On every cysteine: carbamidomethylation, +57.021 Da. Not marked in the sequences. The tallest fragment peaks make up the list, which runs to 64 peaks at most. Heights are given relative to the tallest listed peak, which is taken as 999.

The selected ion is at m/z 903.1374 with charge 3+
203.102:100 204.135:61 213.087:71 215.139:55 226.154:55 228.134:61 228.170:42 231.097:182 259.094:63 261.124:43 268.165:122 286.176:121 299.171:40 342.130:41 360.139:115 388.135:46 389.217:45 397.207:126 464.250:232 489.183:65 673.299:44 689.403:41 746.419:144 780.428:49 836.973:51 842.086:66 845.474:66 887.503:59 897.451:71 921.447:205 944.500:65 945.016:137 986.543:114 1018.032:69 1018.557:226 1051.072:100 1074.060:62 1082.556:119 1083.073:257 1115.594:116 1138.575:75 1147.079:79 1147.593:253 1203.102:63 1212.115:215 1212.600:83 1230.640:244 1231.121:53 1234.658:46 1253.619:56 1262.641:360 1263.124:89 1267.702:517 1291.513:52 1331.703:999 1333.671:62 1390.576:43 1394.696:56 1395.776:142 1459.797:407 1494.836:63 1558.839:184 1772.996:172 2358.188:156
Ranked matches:
* ALTEEEFDTLVKPELM[Oxidation]VGPKPYKG: 0.99
Modifications: oxidation on M16
Formula: C123H195N27O39S
Monoisotopic mass: 2706.3826 Da
Matched intensity: 59%
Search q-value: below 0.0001
From protein: fumarate hydratase (SMACR_05224, A0A8S8ZTA8)
Residues: 510-533
Protein's organism: Sordaria macrospora
Ions assigned:
203.102 100 int(TE-CO)
204.135 61 y2
213.087 71 int(TE-H2O)
215.139 55 int(LT)
226.154 55 int(KP)
228.134 61 none
228.170 42 int(VK)
231.097 182 int(TE)
259.094 63 int(EE)
261.124 43 int(LM[Oxidation])
268.165 122 b3-H2O
286.176 121 b3
299.171 40 none
342.130 41 int(TEE-H2O)
360.139 115 int(TEE)
388.135 46 int(EEE)
389.217 45 int(KPY)
397.207 126 b4-H2O
464.250 232 y4
489.183 65 int(TEEE)
673.299 44 b6
689.403 41 y6
746.419 144 y7
780.428 49 none
836.973 51 none
842.086 66 none
845.474 66 y8
887.503 59 none
897.451 71 prec-NH3 3+
921.447 205 none
944.500 65 y17 2+
945.016 137 none
986.543 114 none
1018.032 69 y18 2+
1018.557 226 none
1051.072 100 none
1074.060 62 y19-NH3 2+
1082.556 119 y19 2+
1083.073 257 none
1115.594 116 none
1138.575 75 y20-NH3 2+
1147.079 79 y20 2+
1147.593 253 none
1203.102 63 y21-NH3 2+
1212.115 215 none
1212.600 83 none
1230.640 244 none
1231.121 53 none
1234.658 46 y11
1253.619 56 y22-NH3 2+
1262.641 360 none
1263.124 89 none
1267.702 517 y12-CH4SO
1291.513 52 none
1331.703 999 y12
1333.671 62 none
1390.576 43 none
1394.696 56 none
1395.776 142 none
1459.797 407 y13
1494.836 63 none
1558.839 184 y14
1772.996 172 y16
2358.188 156 none

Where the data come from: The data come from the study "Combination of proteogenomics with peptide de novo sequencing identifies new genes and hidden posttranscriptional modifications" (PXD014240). Organism of origin: Sordaria macrospora. Sample details: strain: R19027 (wild type); genotype: wild type; genome: PRJNA391581; material: mycelium; time: 7 days; medium: BMM liquid medium; method: trypsin digestion, pH 8. Protein cleavage by trypsin.